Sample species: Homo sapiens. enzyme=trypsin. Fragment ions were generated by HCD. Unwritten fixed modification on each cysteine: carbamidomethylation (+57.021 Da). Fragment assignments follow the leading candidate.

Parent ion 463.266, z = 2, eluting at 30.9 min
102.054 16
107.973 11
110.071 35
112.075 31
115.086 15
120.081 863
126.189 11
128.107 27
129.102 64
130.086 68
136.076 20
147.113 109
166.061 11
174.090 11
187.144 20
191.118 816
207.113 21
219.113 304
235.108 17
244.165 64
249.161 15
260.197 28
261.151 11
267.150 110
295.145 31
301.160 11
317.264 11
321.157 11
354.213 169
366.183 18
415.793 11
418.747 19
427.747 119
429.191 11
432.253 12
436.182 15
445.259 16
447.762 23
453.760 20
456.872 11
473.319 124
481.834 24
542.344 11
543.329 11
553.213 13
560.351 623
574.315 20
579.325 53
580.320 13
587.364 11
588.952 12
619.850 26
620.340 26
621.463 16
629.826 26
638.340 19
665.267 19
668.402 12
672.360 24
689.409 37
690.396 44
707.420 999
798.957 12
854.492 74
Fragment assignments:
120.081	Imm-F
129.102	y1-H2O
130.086	y1-NH3
147.113	y1
191.118	a2
207.113	int FS-CO
219.113	b2
235.108	int FS
260.197	y2
267.150	int FF-CO
295.145	int FF
301.160	int SGR
354.213	y6(2+)
366.183	b3
418.747	y7-H2O(2+)
427.747	y7(2+)
473.319	y4
542.344	y5-H2O
543.329	y5-NH3
560.351	y5
689.409	y6-H2O
690.396	y6-NH3
707.420	y6
854.492	y7
Ranking:
#1 AFFSGRLK | 0.99
Mods: none | Calculated mass: 924.5181 Da | Matched intensity: 86% | Bond coverage: 6 of 7 | Measured neutral mass: 924.517 Da